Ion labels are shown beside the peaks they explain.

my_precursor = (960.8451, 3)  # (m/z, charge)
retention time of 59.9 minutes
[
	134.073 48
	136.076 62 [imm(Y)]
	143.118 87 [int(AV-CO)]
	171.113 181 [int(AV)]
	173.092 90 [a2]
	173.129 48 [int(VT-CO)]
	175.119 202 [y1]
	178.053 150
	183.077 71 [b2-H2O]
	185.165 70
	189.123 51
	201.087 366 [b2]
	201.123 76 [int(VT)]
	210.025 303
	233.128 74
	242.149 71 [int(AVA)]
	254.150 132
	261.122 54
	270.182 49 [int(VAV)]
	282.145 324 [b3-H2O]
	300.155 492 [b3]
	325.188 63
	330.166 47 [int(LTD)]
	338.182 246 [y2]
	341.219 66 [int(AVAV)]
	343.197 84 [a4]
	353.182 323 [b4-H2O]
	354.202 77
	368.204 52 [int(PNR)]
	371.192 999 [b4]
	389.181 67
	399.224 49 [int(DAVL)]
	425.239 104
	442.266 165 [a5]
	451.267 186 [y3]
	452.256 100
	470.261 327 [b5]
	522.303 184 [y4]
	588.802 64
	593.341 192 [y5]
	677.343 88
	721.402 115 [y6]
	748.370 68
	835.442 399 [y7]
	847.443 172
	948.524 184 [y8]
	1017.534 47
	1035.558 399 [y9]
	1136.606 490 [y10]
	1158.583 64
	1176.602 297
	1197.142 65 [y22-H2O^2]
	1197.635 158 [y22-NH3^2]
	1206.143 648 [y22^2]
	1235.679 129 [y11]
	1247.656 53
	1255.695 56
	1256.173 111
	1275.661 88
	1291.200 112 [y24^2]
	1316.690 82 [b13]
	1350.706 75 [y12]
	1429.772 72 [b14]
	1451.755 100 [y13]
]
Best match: EAVAVPNRPPDAVLTDVTSLNQAALYR
Estimated probability: 0.99
PTMs: none
Elemental formula: C126H206N36O41
Monoisotopic mass: 2879.5141 Da
Mass error: -0.2 ppm
Intensity explained: 77%
Cleavages seen: 18 of 26
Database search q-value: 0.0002

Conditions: The sample derives from Felis catus. Recorded for this sample: strain: domestic short hair; material: kidney; health: AA amyloidosis with renal failure; setting: animal shelter. Digested with trypsin. Instrument and fragmentation method: Q Exactive, HCD.